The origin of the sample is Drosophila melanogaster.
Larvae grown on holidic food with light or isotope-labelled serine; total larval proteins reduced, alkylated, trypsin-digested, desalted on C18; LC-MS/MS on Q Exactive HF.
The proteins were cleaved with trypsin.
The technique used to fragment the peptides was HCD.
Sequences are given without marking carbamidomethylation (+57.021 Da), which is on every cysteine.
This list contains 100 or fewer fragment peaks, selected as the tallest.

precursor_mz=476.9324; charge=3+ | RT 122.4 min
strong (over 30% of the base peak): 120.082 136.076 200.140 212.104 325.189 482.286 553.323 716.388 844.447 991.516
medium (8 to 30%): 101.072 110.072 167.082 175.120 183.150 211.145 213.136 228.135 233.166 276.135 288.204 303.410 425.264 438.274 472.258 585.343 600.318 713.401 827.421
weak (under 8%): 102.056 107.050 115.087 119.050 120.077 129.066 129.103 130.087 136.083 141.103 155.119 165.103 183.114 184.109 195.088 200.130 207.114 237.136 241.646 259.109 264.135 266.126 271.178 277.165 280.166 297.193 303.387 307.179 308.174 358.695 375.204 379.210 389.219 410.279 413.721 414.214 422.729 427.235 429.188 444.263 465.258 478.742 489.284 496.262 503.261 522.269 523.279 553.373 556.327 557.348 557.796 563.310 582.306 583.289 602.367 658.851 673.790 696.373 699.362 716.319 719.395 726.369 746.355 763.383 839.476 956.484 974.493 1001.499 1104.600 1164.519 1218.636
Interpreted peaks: 136.076 -> imm Y | 482.286 -> y4+ | 553.323 -> y5+ | 716.388 -> y6+ | 212.104 -> int. PN | 200.140 -> int. NI-CO | 120.082 -> imm F | 991.516 -> y8+ | 325.189 -> b3+ | 844.447 -> y7+ | 175.120 -> y1+ | 600.318 -> int. PNIFQ | 276.135 -> int. FQ | 183.150 -> a2+ | 101.072 -> imm Q | 228.135 -> int. NI | 425.264 -> y3+ | 288.204 -> y2+ | 110.072 -> imm H | 438.274 -> b4+ | 827.421 -> y7-NH3+ | 472.258 -> int. PNIF | 213.136 -> y3++ | 713.401 -> b6+ | 585.343 -> b5+ | 211.145 -> b2+ | 195.088 -> int. GH | 414.214 -> y7-NH3++ | 1104.600 -> y9+ | 410.279 -> a4+ | 241.646 -> y4++ | 184.109 -> int. PN-CO | 763.383 -> int. PNIFQY | 297.193 -> a3+ | 465.258 -> y4-NH3+ | 277.165 -> y5++ | 557.348 -> a5+ | 974.493 -> y8-NH3+ | 496.262 -> y8++ | 1218.636 -> y10+ | 375.204 -> int. NIF | 129.066 -> int. AG | 389.219 -> int. IFQ | 358.695 -> y6++ | 266.126 -> int. AGH | 271.178 -> y2-NH3+ | 503.261 -> int. NIFQ | 307.179 -> b3-H2O+ | 696.373 -> b6-NH3+ | 429.188 -> int. YAGH | 379.210 -> int. AGHI | 422.729 -> y7++ | 699.362 -> y6-NH3+ | 308.174 -> int. GHI
Peptide call: LPNIFQYAGHIR
Match probability: 99%
Modified residues: none; Molecular formula: C67H101N19O16; Backbone bonds with an ion: 10 of 11; Observed mass: 1427.775 Da; Stretches of unproven order: L1-P2